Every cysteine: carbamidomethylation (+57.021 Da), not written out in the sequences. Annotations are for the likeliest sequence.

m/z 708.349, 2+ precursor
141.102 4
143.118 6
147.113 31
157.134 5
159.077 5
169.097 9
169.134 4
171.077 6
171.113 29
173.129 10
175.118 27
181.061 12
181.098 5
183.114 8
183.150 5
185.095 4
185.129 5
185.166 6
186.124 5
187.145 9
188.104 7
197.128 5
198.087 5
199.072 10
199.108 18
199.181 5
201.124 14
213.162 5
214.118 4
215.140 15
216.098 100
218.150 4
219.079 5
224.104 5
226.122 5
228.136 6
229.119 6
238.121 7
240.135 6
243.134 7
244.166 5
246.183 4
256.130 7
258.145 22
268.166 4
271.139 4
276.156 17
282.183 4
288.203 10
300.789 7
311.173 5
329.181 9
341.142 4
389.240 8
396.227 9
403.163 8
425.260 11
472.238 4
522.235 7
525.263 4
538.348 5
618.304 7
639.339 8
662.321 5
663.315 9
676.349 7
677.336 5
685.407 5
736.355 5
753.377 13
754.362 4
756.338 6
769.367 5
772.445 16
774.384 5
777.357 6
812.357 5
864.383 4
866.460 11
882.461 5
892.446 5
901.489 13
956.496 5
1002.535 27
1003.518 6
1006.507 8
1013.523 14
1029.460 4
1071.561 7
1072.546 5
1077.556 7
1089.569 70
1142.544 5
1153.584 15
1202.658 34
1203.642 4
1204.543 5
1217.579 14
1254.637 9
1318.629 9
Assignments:
- y1, 147.113
- y2, 276.156
- y3, 389.240
- y5, 639.339
- y6, 753.377
- y7, 866.460
- y8, 1013.523
- y10, 1217.579
- y11, 1318.629
- b2, 199.108
- b3, 256.130
- b4, 403.163
- b6, 663.315
- b7, 777.357
- b8, 864.383
- y2-H2O, 258.145
- y6-NH3, 736.355
- y9-H2O, 1142.544
- y10-CH4SO, 1153.584
- y11-CH4SO, 1254.637
- b2-H2O, 181.098
- b3-H2O, 238.121
- a2, 171.113
- a3, 228.136
- prec-CH4SO^2, 676.349
- int. M[Oxidation]FLN, 522.235
Possible identities:
  PTGM[Oxidation]FLNSYLEK | 99%
Modifications: oxidation on M4
Molecular formula: C64H98N14O20S
Cleavages seen: 11 of 11
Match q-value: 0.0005
Protein match: L-gulonolactone oxidase (Gulo, P10867)
Peptide ends: one end was not made by the enzyme

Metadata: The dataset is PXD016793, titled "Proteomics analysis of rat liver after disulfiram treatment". The sample was obtained from Rattus norvegicus. The proteins underwent trypsin digestion. Instrument: Q Exactive, HCD.